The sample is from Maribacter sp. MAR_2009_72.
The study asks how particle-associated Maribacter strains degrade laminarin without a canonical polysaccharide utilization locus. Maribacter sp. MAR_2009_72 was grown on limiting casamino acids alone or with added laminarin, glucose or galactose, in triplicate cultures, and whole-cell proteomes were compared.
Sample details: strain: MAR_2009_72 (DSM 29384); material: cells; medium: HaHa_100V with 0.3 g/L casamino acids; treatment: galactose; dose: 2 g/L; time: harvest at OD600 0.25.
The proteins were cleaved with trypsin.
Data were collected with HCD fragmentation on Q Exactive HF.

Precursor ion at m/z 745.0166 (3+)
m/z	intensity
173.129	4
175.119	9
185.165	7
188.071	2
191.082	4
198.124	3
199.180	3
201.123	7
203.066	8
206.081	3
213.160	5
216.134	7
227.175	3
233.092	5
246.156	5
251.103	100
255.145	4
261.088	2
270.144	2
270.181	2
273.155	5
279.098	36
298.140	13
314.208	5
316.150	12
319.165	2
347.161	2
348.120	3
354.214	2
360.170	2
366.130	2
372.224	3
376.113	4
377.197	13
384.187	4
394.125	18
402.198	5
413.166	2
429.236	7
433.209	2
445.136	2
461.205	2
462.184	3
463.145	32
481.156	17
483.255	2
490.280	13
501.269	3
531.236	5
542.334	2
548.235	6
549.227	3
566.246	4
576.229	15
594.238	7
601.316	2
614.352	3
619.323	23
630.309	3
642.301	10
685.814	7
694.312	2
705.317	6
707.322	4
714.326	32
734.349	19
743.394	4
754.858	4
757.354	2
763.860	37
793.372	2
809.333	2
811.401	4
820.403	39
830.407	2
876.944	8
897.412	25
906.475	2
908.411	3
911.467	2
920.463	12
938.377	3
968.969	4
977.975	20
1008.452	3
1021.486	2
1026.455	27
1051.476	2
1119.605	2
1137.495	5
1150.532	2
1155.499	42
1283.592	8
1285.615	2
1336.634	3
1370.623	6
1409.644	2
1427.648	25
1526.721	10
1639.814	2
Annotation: 175.119: y1 | 246.156: y2 | 377.197: y3 | 490.280: y4 | 619.323: y5 | 734.349: y6 | 897.412: y7 | 1026.455: y8 | 1155.499: y9 | 1283.592: y10 | 642.301: y10 2+ | 1370.623: y11 | 685.814: y11 2+ | 1427.648: y12 | 714.326: y12 2+ | 1526.721: y13 | 763.860: y13 2+ | 820.403: y14 2+ | 876.944: y15 2+ | 920.463: y16 2+ | 977.975: y17 2+ | 279.098: b2 | 394.125: b3 | 481.156: b4 | 594.238: b5 | 707.322: b6 | 1336.634: b12 | 360.170: y3-NH3 | 601.316: y5-H2O | 1008.452: y8-H2O | 1137.495: y9-H2O | 1409.644: y12-H2O | 705.317: y12-H2O 2+ | 754.858: y13-H2O 2+ | 811.401: y14-H2O 2+ | 968.969: y17-H2O 2+ | 261.088: b2-H2O | 376.113: b3-H2O | 463.145: b4-H2O | 576.229: b5-H2O | 251.103: a2 | 366.130: a3 | 566.246: a5 | 173.129: internal SI-CO | 185.165: internal IV-CO | 198.124: internal SK-H2O | 199.180: internal II-CO | 201.123: internal SI | 203.066: internal DS | 213.160: internal IV | 216.134: internal SK | 227.175: internal II | 255.145: internal GSK-H2O | 270.181: internal IVG | 273.155: internal GSK | 298.140: internal DSI-H2O | 314.208: internal SII | 316.150: internal DSI | 372.224: internal VGSK | 402.198: internal GSKE | 429.236: internal DSII
Assignment: DYDSIIVGSKEEYDEIMAR - firm, 99%
Calculated mass: 2232.0256 Da
Precursor error: +1.0 ppm
Intensity explained: 88%
Observed mass: 2232.028 Da
Order taken from the database: D1-Y2